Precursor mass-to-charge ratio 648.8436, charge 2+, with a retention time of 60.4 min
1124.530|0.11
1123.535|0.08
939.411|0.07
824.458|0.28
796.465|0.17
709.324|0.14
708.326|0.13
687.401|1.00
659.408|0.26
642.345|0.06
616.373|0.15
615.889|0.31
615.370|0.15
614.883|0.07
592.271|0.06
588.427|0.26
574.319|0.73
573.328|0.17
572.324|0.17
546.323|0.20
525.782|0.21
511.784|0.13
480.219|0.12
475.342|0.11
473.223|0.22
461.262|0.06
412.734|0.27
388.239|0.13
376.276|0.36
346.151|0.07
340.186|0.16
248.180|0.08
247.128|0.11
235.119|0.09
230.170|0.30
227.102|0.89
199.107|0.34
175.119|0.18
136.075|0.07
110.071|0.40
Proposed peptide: (+229.16)-GTWIHPEID - 99%
Modified residues: a TMT 6/10/11-plex tag on the N-terminus; Theoretical neutral mass: 1295.6713 Da; Mass error: +1.0 ppm; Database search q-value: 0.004; Cleavage: one end was not made by the enzyme; Order not shown by the fragments: G1-T2, I8-D9
Peak assignments: 247.13 = y2; 473.22 = y4; 388.24 = b2; 574.32 = b3; 687.40 = b4; 824.46 = b5; 412.73 = b5(2+); 461.26 = b6(2+); 525.78 = b7(2+); 592.27 = y5-H2O; 546.32 = a3; 659.41 = a4; 796.47 = a5; 199.11 = internal PE-CO; 227.10 = internal PE; 235.12 = internal HP; 340.19 = internal PEI; 110.07 = immonium H; 230.17 = whole tag

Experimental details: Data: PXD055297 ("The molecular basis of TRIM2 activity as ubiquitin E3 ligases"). Organisms in this study: Homo sapiens and Mus musculus. Experimental condition: method: TMT isobaric labelling, high pH reversed-phase fractionation, nanoLC-MS/MS DDA; fraction: fraction 11. Proteins were subjected to digestion with trypsin. Fragmented using HCD.